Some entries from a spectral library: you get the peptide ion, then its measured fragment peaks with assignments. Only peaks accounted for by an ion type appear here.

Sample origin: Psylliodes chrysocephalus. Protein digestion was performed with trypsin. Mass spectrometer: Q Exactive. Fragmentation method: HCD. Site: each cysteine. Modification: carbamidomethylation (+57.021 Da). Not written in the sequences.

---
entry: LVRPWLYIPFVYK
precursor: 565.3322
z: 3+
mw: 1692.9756
ms2:
  120.08: 64  # imm F
  129.10: 15  # y1-H2O
  136.08: 100  # imm Y
  147.11: 11  # y1
  185.16: 13  # a2
  310.18: 10  # y2
  344.20: 14  # int PFV
  652.40: 10  # b5
  653.37: 35  # y5
  765.48: 22  # b6
  928.55: 22  # b7
  929.53: 10  # y7
P(correct): 0.99